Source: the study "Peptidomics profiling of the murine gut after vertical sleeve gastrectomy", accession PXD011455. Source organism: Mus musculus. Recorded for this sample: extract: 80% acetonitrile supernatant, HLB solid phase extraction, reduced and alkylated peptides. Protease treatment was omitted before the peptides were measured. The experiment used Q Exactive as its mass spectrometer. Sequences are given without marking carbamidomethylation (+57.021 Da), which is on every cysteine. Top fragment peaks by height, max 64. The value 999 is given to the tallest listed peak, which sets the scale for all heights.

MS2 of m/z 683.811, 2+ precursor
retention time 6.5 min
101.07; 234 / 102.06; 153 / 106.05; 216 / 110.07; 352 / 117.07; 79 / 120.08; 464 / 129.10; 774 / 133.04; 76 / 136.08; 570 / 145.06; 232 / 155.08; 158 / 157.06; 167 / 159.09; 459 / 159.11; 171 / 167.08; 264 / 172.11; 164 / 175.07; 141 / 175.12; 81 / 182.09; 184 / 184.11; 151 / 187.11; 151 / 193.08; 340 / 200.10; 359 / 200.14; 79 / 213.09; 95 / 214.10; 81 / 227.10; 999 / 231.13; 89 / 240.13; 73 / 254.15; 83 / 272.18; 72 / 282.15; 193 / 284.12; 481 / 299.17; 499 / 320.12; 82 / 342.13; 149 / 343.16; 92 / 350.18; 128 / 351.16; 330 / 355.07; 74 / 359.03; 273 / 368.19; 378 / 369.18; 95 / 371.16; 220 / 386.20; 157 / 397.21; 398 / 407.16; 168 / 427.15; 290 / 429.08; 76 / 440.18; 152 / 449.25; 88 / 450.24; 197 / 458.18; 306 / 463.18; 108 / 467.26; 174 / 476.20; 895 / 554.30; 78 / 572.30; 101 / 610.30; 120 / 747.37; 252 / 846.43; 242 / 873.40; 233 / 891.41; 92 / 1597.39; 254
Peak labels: 106.05 is y1 +S, 193.08 is y2 +S, 476.20 is y5 +PEG, 200.10 is b2 +QA, 299.17 is b3 +V, 386.20 is b4 +S, 572.30 is b6 +VS, 891.41 is b9 +FGD, 175.07 is y2-H2O, 458.18 is y5-H2O, 182.09 is b2-H2O, 282.15 is b3-NH3, 368.19 is b4-H2O, 369.18 is b4-NH3, 467.26 is b5-H2O, 554.30 is b6-H2O, 873.40 is b9-H2O, 101.07 is a1, 172.11 is a2, 284.12 is internal-PEG, 320.12 is internal-FGD, 342.13 is internal-DPE, 371.16 is internal-PEGS, 407.16 is internal-SFGD, 102.06 is imm(E), 120.08 is imm(F)
Candidate: QAVSVSFGDPEGSS, probability 0.99
Modifications: none
Elemental formula: C57H87N15O24
Calculated monoisotopic mass: 1365.6048 Da
Matched intensity: 44%
Backbone bonds with an ion: 7 of 13
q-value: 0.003